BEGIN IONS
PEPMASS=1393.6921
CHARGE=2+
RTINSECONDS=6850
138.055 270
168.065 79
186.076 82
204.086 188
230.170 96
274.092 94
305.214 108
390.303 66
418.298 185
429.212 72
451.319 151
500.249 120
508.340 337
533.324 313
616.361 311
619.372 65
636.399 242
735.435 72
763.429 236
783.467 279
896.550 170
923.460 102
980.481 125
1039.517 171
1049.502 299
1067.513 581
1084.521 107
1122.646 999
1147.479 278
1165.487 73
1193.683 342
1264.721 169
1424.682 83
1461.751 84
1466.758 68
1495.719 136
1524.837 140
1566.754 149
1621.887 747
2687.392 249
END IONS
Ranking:
* [+304.2071]-LDT[+79.9663]FC[+57.0215]GSPPYAAPELFQGK[+304.2071] | 99%
PTMs: a TMTpro tag on the N-terminus, phosphorylation on T3, carbamidomethylation on C5 and a TMTpro tag on K19 | Chemical formula: C112[13C]14H191N24[15N]4O38PS | Calculated mass: 2785.3684 Da | Precursor error: +0.5 ppm | Bond coverage: 12 of 18 | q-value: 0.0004 | Precursor neutral mass: 2785.370 Da | Order not fixed by the main ion series: T3-S7, P9-Y10, P13-E14
Labelled peaks: y(1) at 451.319; y(2) at 508.340; y(3) at 636.399; y(4) at 783.467; y(5) at 896.550; y(7) at 1122.646; y(8) at 1193.683; y(9) at 1264.721; y(11) at 1524.837; y(12) at 1621.887; b(1) at 418.298; b(2) at 533.324; b(7) at 1165.487; y(3)-NH3 at 619.372; b(3)-H3PO4 at 616.361; b(4)-H3PO4 at 763.429; b(5)-H3PO4 at 923.460; b(6)-H3PO4 at 980.481; b(7)-H3PO4 at 1067.513; b(7)-H2O at 1147.479; b(10)-H3PO4 at 1424.682; b(11)-H3PO4 at 1495.719; b(12)-H3PO4 at 1566.754; a(1) at 390.303; int(PPYA) at 429.212; int(PPYAA) at 500.249; whole tag at 305.214

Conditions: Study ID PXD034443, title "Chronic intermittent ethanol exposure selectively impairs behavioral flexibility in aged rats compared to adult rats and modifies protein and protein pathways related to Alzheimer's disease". The sample was obtained from Rattus norvegicus. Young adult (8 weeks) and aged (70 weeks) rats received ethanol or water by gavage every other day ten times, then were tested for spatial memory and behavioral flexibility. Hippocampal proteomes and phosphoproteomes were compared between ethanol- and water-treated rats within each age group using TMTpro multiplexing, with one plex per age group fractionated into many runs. Recorded for this sample: material: hippocampus; time: aged (70 weeks old at start); extract: phosphopeptide enrichment; tmt mix: ethanol gavage and water gavage rats; fraction: 4. Protease for the digest: trypsin. The peptides were measured on Q Exactive HF.